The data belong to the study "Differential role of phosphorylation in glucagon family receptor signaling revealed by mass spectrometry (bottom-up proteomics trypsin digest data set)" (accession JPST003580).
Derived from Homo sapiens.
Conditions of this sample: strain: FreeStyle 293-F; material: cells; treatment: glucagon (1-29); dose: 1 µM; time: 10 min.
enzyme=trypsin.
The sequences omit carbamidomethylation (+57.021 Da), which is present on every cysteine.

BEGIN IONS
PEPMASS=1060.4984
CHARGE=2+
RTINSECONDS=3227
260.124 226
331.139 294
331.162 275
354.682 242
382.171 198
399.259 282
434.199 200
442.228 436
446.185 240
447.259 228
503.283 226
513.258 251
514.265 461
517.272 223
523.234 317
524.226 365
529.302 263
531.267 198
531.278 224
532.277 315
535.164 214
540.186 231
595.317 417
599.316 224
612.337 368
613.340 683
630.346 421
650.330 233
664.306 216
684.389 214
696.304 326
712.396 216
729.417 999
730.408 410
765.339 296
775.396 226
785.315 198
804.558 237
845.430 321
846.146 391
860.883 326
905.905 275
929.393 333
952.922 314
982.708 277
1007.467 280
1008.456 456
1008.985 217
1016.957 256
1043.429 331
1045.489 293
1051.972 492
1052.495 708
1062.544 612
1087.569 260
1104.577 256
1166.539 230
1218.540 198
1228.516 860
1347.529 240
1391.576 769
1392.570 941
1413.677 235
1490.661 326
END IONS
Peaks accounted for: 260.124 is b3 | 331.162 is b4 | 399.259 is internal SIVV | 503.283 is a6 | 513.258 is b6-H2O | 523.234 is y4 | 531.278 is b6 | 612.337 is b7-H2O | 630.346 is b7 | 696.304 is y10²⁺ | 729.417 is b8 | 765.339 is y6 | 1008.456 is y17-NH3²⁺ | 1051.972 is parent-NH3²⁺ | 1228.516 is y9 | 1391.576 is y10 | 1392.570 is y10+i | 1490.661 is y11
Peptide: STAASIVVYWNYQNSTCR 90%
Modifications: only the fixed ones
Elemental formula: C92H138N26O30S
Precursor error: +1.4 ppm
Explained intensity: 37%
Bonds covered: 8 of 17
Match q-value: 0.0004
Source protein: Protease 1 (P15636)
Residues: 269-286
Species: Achromobacter lyticus
Termini: one end was not made by the enzyme